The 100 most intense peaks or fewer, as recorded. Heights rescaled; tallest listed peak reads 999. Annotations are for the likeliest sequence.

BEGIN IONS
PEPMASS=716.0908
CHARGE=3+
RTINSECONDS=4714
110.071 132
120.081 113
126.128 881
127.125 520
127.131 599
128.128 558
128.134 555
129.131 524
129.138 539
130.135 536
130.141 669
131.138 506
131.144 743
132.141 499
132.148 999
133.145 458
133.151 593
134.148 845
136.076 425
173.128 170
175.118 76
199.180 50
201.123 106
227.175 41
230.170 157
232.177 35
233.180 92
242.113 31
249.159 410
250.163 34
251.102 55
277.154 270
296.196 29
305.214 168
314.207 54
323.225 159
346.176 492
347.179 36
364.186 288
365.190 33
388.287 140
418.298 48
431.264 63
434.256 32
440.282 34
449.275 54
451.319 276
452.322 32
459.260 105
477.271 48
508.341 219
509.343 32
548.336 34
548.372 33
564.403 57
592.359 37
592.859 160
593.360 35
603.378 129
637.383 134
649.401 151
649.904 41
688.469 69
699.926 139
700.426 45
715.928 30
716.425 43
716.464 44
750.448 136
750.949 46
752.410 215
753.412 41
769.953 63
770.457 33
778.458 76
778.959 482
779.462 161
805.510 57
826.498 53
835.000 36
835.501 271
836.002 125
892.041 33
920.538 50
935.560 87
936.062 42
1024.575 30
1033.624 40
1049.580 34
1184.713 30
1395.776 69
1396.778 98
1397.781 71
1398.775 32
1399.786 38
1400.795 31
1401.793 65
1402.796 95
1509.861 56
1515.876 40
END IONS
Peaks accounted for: tag reporter (126.128), tag reporter (127.125), tag reporter (127.131), tag reporter (128.128), tag reporter (128.134), tag reporter (129.131), tag reporter (129.138), tag reporter (130.135), tag reporter (130.141), tag reporter (131.138), tag reporter (131.144), tag reporter (132.141), tag reporter (132.148), tag reporter (133.145), tag reporter (133.151), tag reporter (134.148), immonium Y (136.076), internal SI-CO (173.128), internal IL-CO (199.180), internal SI (201.123), internal IL (227.175), a2 (249.159), a2 13C (250.163), internal YS (251.102), b2 (277.154), internal SIL-H2O (296.196), cleaved tag (305.214), internal SIL (314.207), b3-H2O (346.176), b3-H2O 13C (347.179), b3 (364.186), b3 13C (365.190), a4 (449.275), y1 (451.319), y1 13C (452.322), b4-H2O (459.260), b4 (477.271), y2 (508.341), y2 13C (509.343), internal K[TMTpro]D (548.336), y5++ (592.859), y5++ 13C (593.360), y3 (637.383), y6++ (649.401), y6++ 13C (649.904), y7++ (699.926), y7++ 13C (700.426), y8++ (750.448), y8++ 13C (750.949), y4 (752.410), y4 13C (753.412), y9-H2O++ (769.953), y9-H2O++ 13C (770.457), y9++ (778.959), y9++ 13C (779.462), y10-H2O++ (826.498), y10++ (835.501), y10++ 13C (836.002), y11++ (892.041), y12++ (935.560), y12++ 13C (936.062), y5 (1184.713)
Best match: LYSILGTTLK[TMTpro]DEGK[TMTpro]
Reliability: very strong, 99%
Molecular formula: C85[13C]14H166N18[15N]4O29 | Share of listed intensity explained: 87% | Protein: WD repeat-containing protein 1 (WDR1, O75083) | Residues whose order the peaks leave open: L1-Y2

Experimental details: Origin (species): Homo sapiens. The protease used was trypsin. Fragmentation by HCD; spectra measured on Orbitrap Exploris 480.